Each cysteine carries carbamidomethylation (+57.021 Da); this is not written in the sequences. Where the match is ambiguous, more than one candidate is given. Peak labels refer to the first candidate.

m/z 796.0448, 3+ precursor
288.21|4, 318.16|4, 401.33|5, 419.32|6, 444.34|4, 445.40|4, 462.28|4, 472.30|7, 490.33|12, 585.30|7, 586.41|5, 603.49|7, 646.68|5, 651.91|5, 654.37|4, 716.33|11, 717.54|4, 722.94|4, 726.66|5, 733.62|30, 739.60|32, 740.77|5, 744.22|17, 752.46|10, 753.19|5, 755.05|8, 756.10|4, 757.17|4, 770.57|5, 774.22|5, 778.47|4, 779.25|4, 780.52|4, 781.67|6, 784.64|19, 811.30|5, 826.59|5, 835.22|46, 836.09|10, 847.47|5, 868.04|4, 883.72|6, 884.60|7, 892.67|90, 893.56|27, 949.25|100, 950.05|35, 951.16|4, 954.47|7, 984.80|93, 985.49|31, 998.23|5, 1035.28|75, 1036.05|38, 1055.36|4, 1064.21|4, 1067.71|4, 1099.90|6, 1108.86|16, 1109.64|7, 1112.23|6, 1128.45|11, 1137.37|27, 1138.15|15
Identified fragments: b3 at 318.16; b4 at 419.32; b5-H2O at 472.30; b5 at 490.33; b6-H2O at 585.30; b6 at 603.49; y6 at 716.33; y19+++ at 739.60; y20-H2O+++ at 752.46; y13++ at 755.05; b14++ at 770.57; y14++ at 835.22; y7 at 847.47; y15++ at 892.67; y16++ at 949.25; y17++ at 984.80; y18++ at 1035.28; b19++ at 1064.21; y9 at 1067.71; y19++ at 1108.86; y20-H2O++ or y20-NH3++ at 1128.45; y20++ at 1137.37
Possible sequences:
1. LGFTALDCGCHSGYMTELLLK 99%
PTMs: only the fixed ones | Elemental formula: C104H164N26O32S3 | Calculated mass: 2385.1167 Da | Precursor mass error: -1.7 ppm | Bonds covered: 12 of 20 | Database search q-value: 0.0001 | Protein's organism: Trypanosoma brucei | Observed mass: 2385.113 Da | Residues the ladder does not order: G9-S12, G13-Y14, T16-L19, L20-K21

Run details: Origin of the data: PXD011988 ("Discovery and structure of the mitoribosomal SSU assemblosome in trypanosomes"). In terms of species, the sample is from Trypanosoma brucei brucei TREU927. Reduction (TCEP), alkylation (iodoacetamide), Lys-C and trypsin digestion, Sep-Pak tC18 cleanup; LC-MS/MS on LTQ Orbitrap Elite, 120,000 resolution MS1, ion trap fragmentation. Sample details: strain: TREU927; material: affinity-purified mitoribosomal small subunit assembly intermediate. Digestion: trypsin. Tandem mass spectra were obtained on LTQ Orbitrap Elite. Low-resolution MS/MS; allow 0.5 m/z on fragment masses.